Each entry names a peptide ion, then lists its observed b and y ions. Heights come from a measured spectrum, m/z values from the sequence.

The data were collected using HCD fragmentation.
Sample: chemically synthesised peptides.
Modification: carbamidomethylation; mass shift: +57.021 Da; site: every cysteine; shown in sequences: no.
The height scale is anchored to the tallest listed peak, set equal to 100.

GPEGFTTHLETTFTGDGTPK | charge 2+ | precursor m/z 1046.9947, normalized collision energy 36
147.113/21.0 [y1]
155.081/13.0 [b2]
244.166/100.0 [y2]
284.124/17.0 [b3]
341.146/4.0 [b4]
345.213/7.0 [y3]
402.235/9.0 [y4]
488.214/2.0 [b5]
517.262/3.0 [y5]
574.283/9.0 [y6]
675.331/6.0 [y7]
690.309/2.0 [b7]
822.399/3.0 [y8]
827.368/10.0 [b8]
905.436/6.0 [y17²⁺]
923.447/4.0 [y9]
940.452/10.0 [b9]
1024.495/5.0 [y10]
1069.495/7.0 [b10]
1153.537/6.0 [y11]
1170.543/4.0 [b11]
1266.621/8.0 [y12]
1271.590/2.0 [b12]
1403.680/3.0 [y13]
1418.659/2.0 [b13]
1504.728/2.0 [y14]

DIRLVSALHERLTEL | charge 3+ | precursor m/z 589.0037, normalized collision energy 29
132.102/40.0 [y1]
449.243/100.0 [y7²⁺]
503.296/20.0 [b9²⁺]
505.785/10.0 [y8²⁺]
567.817/20.0 [b10²⁺]
631.377/20.0 [y5]
645.867/10.0 [b11²⁺]
702.410/10.0 [b12²⁺]
752.933/30.0 [b13²⁺]
755.441/70.0 [b7]
760.420/90.0 [y6]
817.455/100.0 [b14²⁺]
868.525/80.0 [b8]
897.479/60.0 [y7]

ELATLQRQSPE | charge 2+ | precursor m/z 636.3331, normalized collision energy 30
243.134/23.0 [b2]
245.113/100.0 [y2]
314.171/10.0 [b3]
332.145/12.0 [y3]
415.219/6.0 [b4]
429.227/2.0 [y7²⁺]
479.751/2.0 [y8²⁺]
514.280/3.0 [b9²⁺]
515.270/3.0 [y9²⁺]
562.807/3.0 [b10²⁺]
616.305/18.0 [y5]
744.363/35.0 [y6]
812.462/5.0 [b7]
857.448/29.0 [y7]
940.521/9.0 [b8]
958.495/31.0 [y8]
1027.553/36.0 [b9]
1029.532/34.0 [y9]

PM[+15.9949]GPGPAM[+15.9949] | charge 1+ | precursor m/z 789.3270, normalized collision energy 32
245.095/14.0 [b2]
302.117/14.0 [b3]
334.143/48.0 [y3]
391.165/14.0 [y4]
456.191/34.0 [b5]
488.217/100.0 [y5]
545.239/96.0 [y6]
624.281/43.0 [b7]

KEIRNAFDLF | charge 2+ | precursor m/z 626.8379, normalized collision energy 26
166.086/16.4 [y1]
279.170/16.4 [y2]
430.243/5.5 [b7²⁺]
487.756/74.6 [b8²⁺]
544.298/100.0 [b9²⁺]
712.410/3.6 [b6]
859.478/7.3 [b7]
974.505/16.4 [b8]
995.531/3.6 [y8]
1087.589/7.3 [b9]
1124.573/5.5 [y9]

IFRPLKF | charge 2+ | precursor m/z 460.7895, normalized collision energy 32
166.086/100.0 [y1]
294.181/19.0 [y2]
417.261/39.0 [b3]
627.398/72.0 [b5]
660.419/36.0 [y5]
755.493/60.0 [b6]
807.488/89.0 [y6]

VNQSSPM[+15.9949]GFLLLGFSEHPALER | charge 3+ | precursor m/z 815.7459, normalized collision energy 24
175.119/2.0 [y1]
214.119/11.0 [b2]
342.177/11.0 [b3]
429.209/5.0 [b4]
516.241/5.0 [b5]
571.783/5.0 [y10²⁺]
585.336/6.0 [y5]
628.325/4.0 [y11²⁺]
684.867/4.0 [y12²⁺]
722.394/3.0 [y6]
741.409/5.0 [y13²⁺]
814.943/2.0 [y14²⁺]
843.454/8.0 [y15²⁺]
851.437/2.0 [y7]
916.972/2.0 [y16²⁺]
938.469/4.0 [y8]
965.498/100.0 [y17²⁺]
1009.014/37.0 [y18²⁺]
1052.530/50.0 [y19²⁺]
1085.537/2.0 [y9]
1116.560/17.0 [y20²⁺]
1142.559/9.0 [y10]
1173.581/2.0 [y21²⁺]
1255.643/4.0 [y11]
1368.727/2.0 [y12]

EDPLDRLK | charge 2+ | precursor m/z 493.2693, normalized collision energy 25
147.113/2.0 [y1]
245.077/6.0 [b2]
371.235/100.0 [y6²⁺]
416.298/5.0 [y3]
428.748/6.0 [y7²⁺]
531.325/5.0 [y4]
644.409/4.0 [y5]
741.462/18.0 [y6]
839.426/2.0 [b7]

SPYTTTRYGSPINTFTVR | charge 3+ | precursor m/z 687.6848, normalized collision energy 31
175.119/15.0 [y1]
185.092/33.0 [b2]
348.155/10.0 [b3]
375.235/6.0 [y3]
404.203/1.0 [b7²⁺]
449.203/5.0 [b4]
474.269/8.0 [y8²⁺]
514.246/4.0 [b9²⁺]
522.303/13.0 [y4]
557.762/4.0 [b10²⁺]
606.288/2.0 [b11²⁺]
623.351/17.0 [y5]
705.878/3.0 [y12²⁺]
737.394/51.0 [y6]
756.402/14.0 [y13²⁺]
806.926/47.0 [y14²⁺]
850.478/8.0 [y7]
857.450/100.0 [y15²⁺]
938.981/93.0 [y16²⁺]
947.531/17.0 [y8]
987.508/6.0 [y17²⁺]
1027.484/6.0 [b9]
1091.584/5.0 [y10]
1114.516/13.0 [b10]
1254.648/6.0 [y11]

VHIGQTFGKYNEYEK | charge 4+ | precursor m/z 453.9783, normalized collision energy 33
147.113/54.0 [y1]
237.135/100.0 [b2]
276.155/20.0 [y2]
318.677/3.0 [b6²⁺]
350.219/45.0 [b3]
393.189/13.0 [y9³⁺]
407.240/22.0 [b4]
439.219/26.0 [y3]
487.235/31.0 [y7²⁺]
515.746/60.0 [y8²⁺]
535.299/22.0 [b5]
566.301/6.0 [b10²⁺]
568.261/13.0 [y4]
589.280/37.0 [y9²⁺]
623.322/8.0 [b11²⁺]
636.346/13.0 [b6]
639.804/8.0 [y10²⁺]
682.304/23.0 [y5]
732.344/3.0 [y12²⁺]
840.436/3.0 [b8]
845.368/57.0 [y6]
973.463/4.0 [y7]
1030.484/14.0 [y8]

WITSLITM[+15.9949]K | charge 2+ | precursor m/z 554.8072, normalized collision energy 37
147.113/21.2 [y1]
294.148/56.1 [y2]
300.171/31.8 [b2]
395.196/100.0 [y3]
401.218/3.0 [b3]
508.280/34.8 [y4]
621.364/16.7 [y5]
708.396/21.2 [y6]
809.444/84.9 [y7]
922.528/16.7 [y8]

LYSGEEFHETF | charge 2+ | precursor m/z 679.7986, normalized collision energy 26
166.086/16.0 [y1]
267.134/5.0 [y2]
277.155/34.0 [b2]
364.187/4.0 [b3]
533.235/8.0 [y4]
541.725/4.0 [y9²⁺]
546.735/2.0 [b9²⁺]
623.257/6.0 [y10²⁺]
809.346/8.0 [y6]
938.389/3.0 [y7]
995.411/17.0 [y8]
1082.443/100.0 [y9]
1092.463/3.0 [b9]
1193.511/3.0 [b10]
1245.506/12.0 [y10]